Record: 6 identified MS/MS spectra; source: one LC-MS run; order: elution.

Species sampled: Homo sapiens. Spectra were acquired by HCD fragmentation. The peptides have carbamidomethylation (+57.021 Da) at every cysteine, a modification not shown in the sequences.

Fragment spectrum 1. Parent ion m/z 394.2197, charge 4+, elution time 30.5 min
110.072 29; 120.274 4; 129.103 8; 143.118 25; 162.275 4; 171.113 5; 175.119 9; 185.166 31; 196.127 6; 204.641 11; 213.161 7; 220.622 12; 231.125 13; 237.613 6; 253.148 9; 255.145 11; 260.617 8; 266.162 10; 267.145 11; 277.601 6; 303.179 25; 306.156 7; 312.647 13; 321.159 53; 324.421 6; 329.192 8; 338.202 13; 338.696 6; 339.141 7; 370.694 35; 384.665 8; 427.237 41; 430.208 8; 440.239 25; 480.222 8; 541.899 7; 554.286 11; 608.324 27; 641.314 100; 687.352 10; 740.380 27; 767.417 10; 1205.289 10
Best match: KHGLN(+0.98)GILVSNHGAR
Probability correct: 0.99
Error: +0.8 ppm
Matched intensity: 74%
Cleavages seen: 9 of 14
Marked peaks: y1 = 175.119, y3 = 303.179, y4 = 440.239, y4++ = 220.622, y5 = 554.286, y6 = 641.314, y6++ = 321.159, y7 = 740.380, y7++ = 370.694, y8++ = 427.237, b2 = 266.162, b6 = 608.324, y6-NH3++ = 312.647, b3-NH3 = 306.156, b5-H2O++ = 267.145, int. GL-CO = 143.118, int. GL = 171.113, int. LV-CO = 185.166, int. LV = 213.161, int. SNH = 339.141, imm. H = 110.072

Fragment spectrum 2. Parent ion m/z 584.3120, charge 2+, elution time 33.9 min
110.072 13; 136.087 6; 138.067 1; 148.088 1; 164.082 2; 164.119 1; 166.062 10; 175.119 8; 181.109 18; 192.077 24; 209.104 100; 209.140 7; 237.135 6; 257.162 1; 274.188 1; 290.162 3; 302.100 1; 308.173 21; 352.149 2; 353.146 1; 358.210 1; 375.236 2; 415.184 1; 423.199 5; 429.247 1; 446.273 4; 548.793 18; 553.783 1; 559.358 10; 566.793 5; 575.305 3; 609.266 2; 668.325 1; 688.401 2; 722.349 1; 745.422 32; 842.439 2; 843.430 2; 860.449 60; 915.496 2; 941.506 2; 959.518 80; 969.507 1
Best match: AHVDGELATVR
Probability correct: 0.99
Error: +4.3 ppm
Matched intensity: 87%
Cleavages seen: 10 of 10
Marked peaks: y1 = 175.119, y2 = 274.188, y3 = 375.236, y4 = 446.273, y5 = 559.358, y6 = 688.401, y7 = 745.422, y8 = 860.449, y9 = 959.518, y10++ = 548.793, b2 = 209.104, b3 = 308.173, b4 = 423.199, b6 = 609.266, b7 = 722.349, y2-NH3 = 257.162, y3-NH3 = 358.210, y4-NH3 = 429.247, y8-H2O = 842.439, y8-NH3 = 843.430, y9-H2O = 941.506, b3-H2O = 290.162, a2 = 181.109, parent-H2O++ = 575.305, int. HV-CO = 209.140, int. HV = 237.135, int. DGE = 302.100, int. DGEL = 415.184, imm. H = 110.072

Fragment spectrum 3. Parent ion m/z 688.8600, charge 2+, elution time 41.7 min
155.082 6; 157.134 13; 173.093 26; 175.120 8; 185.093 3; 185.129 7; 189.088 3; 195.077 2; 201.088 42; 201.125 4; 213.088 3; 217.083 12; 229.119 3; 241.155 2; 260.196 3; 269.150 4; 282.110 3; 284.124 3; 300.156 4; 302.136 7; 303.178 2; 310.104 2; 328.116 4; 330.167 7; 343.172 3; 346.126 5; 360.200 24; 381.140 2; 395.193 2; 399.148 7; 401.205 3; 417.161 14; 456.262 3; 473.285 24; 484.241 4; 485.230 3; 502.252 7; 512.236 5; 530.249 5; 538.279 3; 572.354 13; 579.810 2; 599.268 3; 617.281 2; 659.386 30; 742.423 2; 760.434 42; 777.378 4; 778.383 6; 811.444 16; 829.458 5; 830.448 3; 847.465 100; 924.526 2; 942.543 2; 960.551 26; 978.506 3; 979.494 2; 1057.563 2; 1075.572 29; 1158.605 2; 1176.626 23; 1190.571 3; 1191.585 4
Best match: AETDLSTSVLGQR
Probability correct: 0.99
Error: +8.1 ppm
Matched intensity: 82%
Cleavages seen: 11 of 12
Marked peaks: y1 = 175.120, y2 = 303.178, y3 = 360.200, y4 = 473.285, y5 = 572.354, y6 = 659.386, y7 = 760.434, y8 = 847.465, y9 = 960.551, y10 = 1075.572, y11 = 1176.626, b2 = 201.088, b3 = 302.136, b4 = 417.161, b5 = 530.249, b6 = 617.281, y3-NH3 = 343.172, y4-NH3 = 456.262, y7-H2O = 742.423, y8-H2O = 829.458, y8-NH3 = 830.448, y9-H2O = 942.543, y10-H2O = 1057.563, y11-H2O = 1158.605, y11-H2O++ = 579.810, b3-H2O = 284.124, b4-H2O = 399.148, b5-H2O = 512.236, b6-H2O = 599.268, a2 = 173.093, a5 = 502.252, int. ST = 189.088, int. LS = 201.125, int. TD = 217.083, int. DL = 229.119, int. ETD-H2O = 328.116, int. TDL = 330.167, int. ETD = 346.126

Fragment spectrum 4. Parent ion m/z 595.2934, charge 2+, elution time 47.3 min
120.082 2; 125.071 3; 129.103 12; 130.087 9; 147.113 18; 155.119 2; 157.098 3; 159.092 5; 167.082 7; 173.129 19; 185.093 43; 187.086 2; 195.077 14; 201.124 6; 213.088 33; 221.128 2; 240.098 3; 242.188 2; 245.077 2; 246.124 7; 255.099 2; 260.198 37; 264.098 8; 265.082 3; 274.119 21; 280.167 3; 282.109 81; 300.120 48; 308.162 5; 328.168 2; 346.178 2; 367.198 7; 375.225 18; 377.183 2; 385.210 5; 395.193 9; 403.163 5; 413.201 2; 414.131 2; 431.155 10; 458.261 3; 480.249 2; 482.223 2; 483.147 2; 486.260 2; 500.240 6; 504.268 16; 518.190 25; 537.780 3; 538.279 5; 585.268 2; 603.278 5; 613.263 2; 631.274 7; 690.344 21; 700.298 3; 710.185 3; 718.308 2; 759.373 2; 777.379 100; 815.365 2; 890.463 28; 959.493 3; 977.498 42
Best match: DPSISWEDIK
Probability correct: 0.99
Error: +5.0 ppm
Matched intensity: 88%
Cleavages seen: 9 of 9
Marked peaks: y1 = 147.113, y2 = 260.198, y3 = 375.225, y4 = 504.268, y5 = 690.344, y6 = 777.379, y7 = 890.463, y8 = 977.498, y9++ = 537.780, b2 = 213.088, b3 = 300.120, b4 = 413.201, b5 = 500.240, b7 = 815.365, y1-H2O = 129.103, y1-NH3 = 130.087, y2-H2O = 242.188, y4-H2O = 486.260, y6-H2O = 759.373, y8-H2O = 959.493, y8-H2O++ = 480.249, b2-H2O = 195.077, b3-H2O = 282.109, b4-H2O = 395.193, b5-H2O = 482.223, a2 = 185.093, a4 = 385.210, int. SI-CO = 173.129, int. SI = 201.124, int. ED = 245.077, int. SW-CO = 246.124, int. SW = 274.119, int. SWE = 403.163, int. WED = 431.155, int. SWED = 518.190, imm. W = 159.092

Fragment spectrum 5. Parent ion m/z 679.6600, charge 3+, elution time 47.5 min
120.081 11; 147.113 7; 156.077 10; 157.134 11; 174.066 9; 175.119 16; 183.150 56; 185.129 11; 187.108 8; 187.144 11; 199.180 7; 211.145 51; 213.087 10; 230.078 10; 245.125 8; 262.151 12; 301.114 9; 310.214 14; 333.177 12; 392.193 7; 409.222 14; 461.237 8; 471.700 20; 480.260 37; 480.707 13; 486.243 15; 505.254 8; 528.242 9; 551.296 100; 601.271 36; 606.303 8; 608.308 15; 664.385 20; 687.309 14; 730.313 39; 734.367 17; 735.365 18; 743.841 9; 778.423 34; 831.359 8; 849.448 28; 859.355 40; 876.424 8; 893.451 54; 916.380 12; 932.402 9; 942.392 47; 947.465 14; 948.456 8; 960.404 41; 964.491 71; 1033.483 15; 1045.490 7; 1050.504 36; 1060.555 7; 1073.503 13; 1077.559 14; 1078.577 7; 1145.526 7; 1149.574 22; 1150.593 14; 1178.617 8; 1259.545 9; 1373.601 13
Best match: RSGANDEETLADNIAAFSR
Probability correct: 0.99
Error: +1.1 ppm
Matched intensity: 65%
Cleavages seen: 14 of 18
Marked peaks: y1 = 175.119, y2 = 262.151, y3 = 409.222, y4 = 480.260, y5 = 551.296, y6 = 664.385, y7 = 778.423, y8 = 893.451, y9 = 964.491, y10 = 1077.559, y11 = 1178.617, b5 = 486.243, b6 = 601.271, b7 = 730.313, b8 = 859.355, b9 = 960.404, b9++ = 480.707, b10 = 1073.503, b12 = 1259.545, b13 = 1373.601, b13++ = 687.309, b14++ = 743.841, y2-NH3 = 245.125, y3-NH3 = 392.193, y8-NH3 = 876.424, y9-NH3 = 947.465, y10-NH3 = 1060.555, b9-H2O = 942.392, b9-H2O++ = 471.700, b10-H2O++ = 528.242, a8 = 831.359, a10 = 1045.490, int. LA-CO = 157.134, int. LA = 185.129, int. ND = 230.078, int. AND = 301.114, imm. F = 120.081

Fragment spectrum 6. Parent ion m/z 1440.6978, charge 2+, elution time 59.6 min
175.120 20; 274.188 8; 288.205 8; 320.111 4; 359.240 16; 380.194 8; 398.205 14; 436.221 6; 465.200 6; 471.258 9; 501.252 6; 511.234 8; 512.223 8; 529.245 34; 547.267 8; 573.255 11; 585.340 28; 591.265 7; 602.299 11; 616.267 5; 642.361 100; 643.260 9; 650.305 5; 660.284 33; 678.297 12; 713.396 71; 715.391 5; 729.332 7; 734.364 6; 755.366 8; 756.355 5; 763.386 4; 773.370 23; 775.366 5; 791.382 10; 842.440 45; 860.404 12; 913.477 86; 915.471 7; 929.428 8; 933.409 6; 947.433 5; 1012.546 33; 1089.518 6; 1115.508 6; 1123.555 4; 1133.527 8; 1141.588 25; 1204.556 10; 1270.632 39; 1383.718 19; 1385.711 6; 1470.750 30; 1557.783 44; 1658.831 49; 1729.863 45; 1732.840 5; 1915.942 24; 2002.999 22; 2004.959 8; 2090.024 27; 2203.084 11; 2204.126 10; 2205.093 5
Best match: SLGTGMMLSSWATSSIEEVAEAGPEALR
Probability correct: 0.99
Error: +4.5 ppm
Matched intensity: 80%
Cleavages seen: 19 of 27
Marked peaks: y1 = 175.120, y2 = 288.205, y3 = 359.240, y5 = 585.340, y6 = 642.361, y7 = 713.396, y8 = 842.440, y9 = 913.477, y10 = 1012.546, y11 = 1141.588, y12 = 1270.632, y13 = 1383.718, y14 = 1470.750, y15 = 1557.783, y16 = 1658.831, y17 = 1729.863, y18 = 1915.942, y20 = 2090.024, y21 = 2203.084, b7 = 678.297, b8 = 791.382, y4-NH3 = 471.258, b5-H2O = 398.205, b6-H2O = 529.245, b7-H2O = 660.284, b8-H2O = 773.370, b9-H2O = 860.404, b10-H2O = 947.433, b11-H2O = 1133.527, b12-H2O = 1204.556, a7 = 650.305, a8 = 763.386, int. GMM = 320.111